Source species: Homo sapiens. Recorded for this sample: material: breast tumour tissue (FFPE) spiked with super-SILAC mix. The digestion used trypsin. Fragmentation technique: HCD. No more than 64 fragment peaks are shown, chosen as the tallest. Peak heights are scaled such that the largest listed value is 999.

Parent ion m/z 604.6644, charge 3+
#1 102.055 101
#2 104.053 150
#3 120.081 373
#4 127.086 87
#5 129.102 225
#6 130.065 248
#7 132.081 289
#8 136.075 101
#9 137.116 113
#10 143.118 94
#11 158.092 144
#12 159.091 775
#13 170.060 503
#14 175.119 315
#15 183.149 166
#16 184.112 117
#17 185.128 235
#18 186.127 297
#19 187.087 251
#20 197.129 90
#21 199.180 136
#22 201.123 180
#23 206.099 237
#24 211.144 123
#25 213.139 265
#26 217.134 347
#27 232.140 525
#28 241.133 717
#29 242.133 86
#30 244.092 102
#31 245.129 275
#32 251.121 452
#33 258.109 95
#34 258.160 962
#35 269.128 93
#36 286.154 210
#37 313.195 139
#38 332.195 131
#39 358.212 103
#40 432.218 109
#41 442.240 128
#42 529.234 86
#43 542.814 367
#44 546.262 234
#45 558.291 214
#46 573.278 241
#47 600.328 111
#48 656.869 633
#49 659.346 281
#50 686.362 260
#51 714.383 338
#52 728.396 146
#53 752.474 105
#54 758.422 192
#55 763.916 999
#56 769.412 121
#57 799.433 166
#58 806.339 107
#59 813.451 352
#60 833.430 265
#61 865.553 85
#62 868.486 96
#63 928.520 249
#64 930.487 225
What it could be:
1) WVVDLDRGLVLNAEGR (0.99)
Modified residues: none
Molecular formula: C80H130N24O24
Calculated mass: 1810.9690 Da
Intensity explained: 44%
Backbone bonds with an ion: 12 of 15
Protein: Fibronectin type III domain-containing protein 1 (FNDC1, Q4ZHG4)
Position in protein: 1356-1371
Precursor neutral mass: 1810.971 Da
Identified fragments:
  102.055 Imm-E
  158.092 y1-NH3
  159.091 Imm-W
  175.119 y1
  232.140 y2
  258.109 internal AEG
  258.160 a2
  286.154 b2
  432.218 y4
  442.240 internal LDRG
  529.234 y5-NH3
  542.814 y10^2
  546.262 y5
  600.328 y11^2
  656.869 y12^2
  659.346 y6
  714.383 y13^2
  763.916 y14^2
  813.451 y15^2
  928.520 y9